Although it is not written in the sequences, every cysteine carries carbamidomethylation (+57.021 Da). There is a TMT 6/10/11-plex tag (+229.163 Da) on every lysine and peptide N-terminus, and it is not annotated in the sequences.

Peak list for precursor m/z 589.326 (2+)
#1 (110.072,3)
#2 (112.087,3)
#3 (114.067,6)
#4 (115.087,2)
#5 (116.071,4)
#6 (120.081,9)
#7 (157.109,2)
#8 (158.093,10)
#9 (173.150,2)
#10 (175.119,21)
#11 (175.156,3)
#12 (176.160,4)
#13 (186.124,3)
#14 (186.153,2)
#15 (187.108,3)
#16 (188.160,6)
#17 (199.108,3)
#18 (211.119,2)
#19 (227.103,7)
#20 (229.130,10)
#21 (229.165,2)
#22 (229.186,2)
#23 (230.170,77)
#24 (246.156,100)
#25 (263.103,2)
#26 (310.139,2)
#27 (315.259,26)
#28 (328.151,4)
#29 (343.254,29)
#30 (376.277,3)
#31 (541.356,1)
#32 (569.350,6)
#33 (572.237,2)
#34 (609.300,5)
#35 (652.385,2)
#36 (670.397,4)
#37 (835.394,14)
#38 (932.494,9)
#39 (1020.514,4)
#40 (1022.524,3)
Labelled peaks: 175.119 y1 +R, 246.156 y2 +A, 609.300 y5 +TFD, 835.394 y7 +PE, 343.254 b1 +L, 569.350 b3 +PE, 670.397 b4 +T, 932.494 b6 +FD, 157.109 y1-18, 158.093 y1-17, 229.130 y2-17, 652.385 b4-18, 315.259 a1, 541.356 a3, 199.108 int(PE-28), 227.103 int(PE), 263.103 int(FD), 310.139 int(PET-18), 328.151 int(PET), 112.087 R-17 immonium, 120.081 F immonium, 230.170 intact tag
Assignment: LPETFDAR (prob. 98%)
Modified residues: only the fixed ones
Calculated mass: 1176.6342 Da
Share of listed intensity explained: 86%
Cleavages seen: 5 of 7
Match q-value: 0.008
Source protein: Cathepsin B (Ctsb, P10605)
Precursor neutral mass: 1176.637 Da
Residues the ladder does not order: P2-E3, F5-D6

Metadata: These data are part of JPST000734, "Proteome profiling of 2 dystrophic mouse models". The sample was prepared from Mus musculus. Recorded for this sample: strain: C57BL/6 background; material: tibialis anterior muscle; health: mixed: healthy and Duchenne muscular dystrophy models; multiplexed genotypes: wild type, mdx, mdx52 (3 mice each); fraction: IEF fraction 39. Digestion was done with trypsin. The spectra come from Q Exactive, and fragmentation was by HCD.